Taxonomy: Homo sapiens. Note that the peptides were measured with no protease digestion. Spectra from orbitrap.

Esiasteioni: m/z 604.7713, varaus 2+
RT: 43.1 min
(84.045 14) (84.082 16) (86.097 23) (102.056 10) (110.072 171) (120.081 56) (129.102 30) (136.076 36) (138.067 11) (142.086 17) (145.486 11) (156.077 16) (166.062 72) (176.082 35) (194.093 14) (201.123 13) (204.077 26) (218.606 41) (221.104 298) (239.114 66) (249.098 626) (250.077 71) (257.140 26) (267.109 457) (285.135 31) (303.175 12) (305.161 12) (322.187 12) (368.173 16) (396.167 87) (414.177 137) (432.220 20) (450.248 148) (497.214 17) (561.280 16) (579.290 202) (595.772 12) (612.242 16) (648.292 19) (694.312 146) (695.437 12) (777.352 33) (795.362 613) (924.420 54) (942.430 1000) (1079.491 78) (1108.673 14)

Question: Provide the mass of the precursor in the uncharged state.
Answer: In daltons, 1207.528, from (m/z − 1.00728) × 2.

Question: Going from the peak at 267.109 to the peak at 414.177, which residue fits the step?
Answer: The observed gap, 147.068, agrees with the residue mass of phenylalanine (F), 147.068.

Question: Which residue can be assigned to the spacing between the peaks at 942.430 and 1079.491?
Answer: Gap: 137.061 | Match: histidine (H) | Residue mass: 137.059

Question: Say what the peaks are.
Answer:
  942.43 y7
  249.10 b2-H2O
  795.36 y6
  267.11 b2
  579.29 y4
  110.07 immonium H
  450.25 y3
  694.31 y5
  414.18 b3
  396.17 b3-H2O
  1079.49 y8
  239.11 a2
  120.08 immonium F
  924.42 y7-H2O
  777.35 y6-H2O
  285.14 internal HF
  257.14 internal HF-CO
  497.21 b4-H2O
  612.24 b5-H2O
  561.28 y4-H2O
  84.05 immonium E-H2O
  305.16 y2-NH3
  322.19 y2
  102.06 a1

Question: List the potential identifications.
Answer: EHFTDEQRF
Probability correct: 0.99

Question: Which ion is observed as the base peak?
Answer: m/z: 942.430 | Ion: y7 | Description: the last 7 residues (FTDEQRF), charge 1+

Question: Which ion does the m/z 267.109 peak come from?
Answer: Ion b2 is the peak at m/z 267.109: the first 2 residues (EH), charge 1+.

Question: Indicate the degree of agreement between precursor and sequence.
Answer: We calculate m/z 604.7702, so the error is +1.9 ppm.

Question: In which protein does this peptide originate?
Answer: Condensin-2 complex subunit D3 (NCAPD3, P42695), residues 1105 to 1113.